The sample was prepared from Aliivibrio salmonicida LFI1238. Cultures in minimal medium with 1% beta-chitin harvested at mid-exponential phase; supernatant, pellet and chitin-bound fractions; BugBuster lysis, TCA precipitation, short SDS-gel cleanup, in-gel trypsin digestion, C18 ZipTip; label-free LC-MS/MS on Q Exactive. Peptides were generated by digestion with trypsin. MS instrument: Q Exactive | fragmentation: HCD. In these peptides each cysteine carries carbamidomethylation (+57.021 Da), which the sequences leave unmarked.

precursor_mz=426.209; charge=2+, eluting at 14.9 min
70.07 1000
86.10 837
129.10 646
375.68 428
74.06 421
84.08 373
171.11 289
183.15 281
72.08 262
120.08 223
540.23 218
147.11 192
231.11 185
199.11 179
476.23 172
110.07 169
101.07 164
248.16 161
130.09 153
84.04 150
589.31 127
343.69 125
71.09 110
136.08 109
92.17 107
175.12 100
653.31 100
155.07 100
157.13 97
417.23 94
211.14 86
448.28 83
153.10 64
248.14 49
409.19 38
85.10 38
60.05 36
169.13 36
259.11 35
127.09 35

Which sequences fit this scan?
TPLMM(ox)SR
Match confidence: probable, 95%

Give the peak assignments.
60.05: imm(S) | 70.07: imm(P) | 74.06: a(1) | 86.10: imm(L/I) | 171.11: a(2) | 175.12: y(1) | 183.15: internal-PL-CO | 199.11: b(2) | 211.14: internal-PL | 343.69: y(6)-CH4SO++ | 375.68: y(6)++ | 409.19: y(3) | 476.23: y(4)-CH4SO | 540.23: y(4) | 589.31: y(5)-CH4SO | 653.31: y(5)

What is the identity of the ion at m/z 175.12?
Ion: y(1). m/z: 175.12. Corresponds to the last residue (R), charge 1+.

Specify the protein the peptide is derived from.
Pyruvate kinase (pykA, B6ERK0), residues 391 to 397.

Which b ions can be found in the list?
b2.